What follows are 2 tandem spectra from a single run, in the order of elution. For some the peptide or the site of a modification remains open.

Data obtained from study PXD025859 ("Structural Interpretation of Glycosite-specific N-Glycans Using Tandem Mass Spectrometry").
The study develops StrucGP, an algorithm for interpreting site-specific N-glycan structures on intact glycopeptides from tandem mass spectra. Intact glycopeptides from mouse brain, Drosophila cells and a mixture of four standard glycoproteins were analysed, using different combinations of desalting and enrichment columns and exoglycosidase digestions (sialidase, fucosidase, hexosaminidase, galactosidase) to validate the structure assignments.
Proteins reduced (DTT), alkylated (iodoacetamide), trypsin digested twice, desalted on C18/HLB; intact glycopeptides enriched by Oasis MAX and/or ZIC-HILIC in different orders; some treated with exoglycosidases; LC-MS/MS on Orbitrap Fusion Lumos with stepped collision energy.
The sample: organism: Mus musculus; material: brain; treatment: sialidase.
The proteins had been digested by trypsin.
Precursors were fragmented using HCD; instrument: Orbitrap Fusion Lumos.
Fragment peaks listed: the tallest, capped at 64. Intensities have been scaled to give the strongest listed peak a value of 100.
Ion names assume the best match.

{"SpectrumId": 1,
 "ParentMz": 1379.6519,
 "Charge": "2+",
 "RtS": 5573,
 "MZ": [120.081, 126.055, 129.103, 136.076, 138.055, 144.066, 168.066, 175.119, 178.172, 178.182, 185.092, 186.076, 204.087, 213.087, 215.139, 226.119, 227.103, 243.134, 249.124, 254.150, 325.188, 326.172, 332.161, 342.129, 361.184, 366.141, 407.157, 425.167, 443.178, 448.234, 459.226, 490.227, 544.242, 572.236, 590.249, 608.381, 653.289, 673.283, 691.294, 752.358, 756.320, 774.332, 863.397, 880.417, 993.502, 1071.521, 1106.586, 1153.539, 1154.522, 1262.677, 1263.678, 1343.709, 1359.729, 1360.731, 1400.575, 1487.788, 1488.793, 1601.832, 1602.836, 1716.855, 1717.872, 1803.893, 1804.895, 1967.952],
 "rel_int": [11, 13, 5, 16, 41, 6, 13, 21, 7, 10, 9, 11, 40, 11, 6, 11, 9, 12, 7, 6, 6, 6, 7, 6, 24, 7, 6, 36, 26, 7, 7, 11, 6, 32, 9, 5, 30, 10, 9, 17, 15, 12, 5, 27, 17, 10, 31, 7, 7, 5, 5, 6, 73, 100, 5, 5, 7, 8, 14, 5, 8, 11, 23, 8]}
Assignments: none made
Best hit: unidentified

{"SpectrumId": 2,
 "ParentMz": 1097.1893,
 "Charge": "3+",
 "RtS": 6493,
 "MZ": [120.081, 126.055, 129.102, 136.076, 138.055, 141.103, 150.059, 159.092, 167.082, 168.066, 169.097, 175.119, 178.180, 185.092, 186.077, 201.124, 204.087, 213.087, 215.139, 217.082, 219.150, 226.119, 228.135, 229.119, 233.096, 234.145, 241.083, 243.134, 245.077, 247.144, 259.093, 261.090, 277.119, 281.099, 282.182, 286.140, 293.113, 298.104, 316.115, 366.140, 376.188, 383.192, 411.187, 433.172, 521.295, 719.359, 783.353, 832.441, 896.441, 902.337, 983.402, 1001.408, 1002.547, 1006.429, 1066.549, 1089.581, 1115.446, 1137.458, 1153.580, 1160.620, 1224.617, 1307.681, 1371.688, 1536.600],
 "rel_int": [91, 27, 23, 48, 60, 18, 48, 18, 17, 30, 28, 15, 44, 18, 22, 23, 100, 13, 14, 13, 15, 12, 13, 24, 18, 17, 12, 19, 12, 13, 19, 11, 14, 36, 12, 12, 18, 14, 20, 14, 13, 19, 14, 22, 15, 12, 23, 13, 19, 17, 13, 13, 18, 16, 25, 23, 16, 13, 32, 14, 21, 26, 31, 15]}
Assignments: y2 +SK (234.145), y5 +SSI (521.295), y7 +M(ox)D (783.353), y8 +I (896.441), y10 +GI (1066.549), y11 +S (1153.580), y12 +A (1224.617), y13 +F (1371.688), b9 (1006.429), b10 +M (1137.458), y1-H2O (129.102), y7-CH4SO (719.359), y8-CH4SO (832.441), y10-CH4SO (1002.547), y11-CH4SO (1089.581), y12-CH4SO (1160.620), y13-CH4SO (1307.681), b2-H2O (185.092), b3-H2O (286.140), int(PAI) (282.182), imm. F (120.081)
Best hit: TTTSEELEDMLESGNPAIFASGIIM(ox)DSSISK
Reliability: probable
Order taken from the database: T1-D9, L11-I18, G22-I23, M25-D26, S27-I29, S30-K31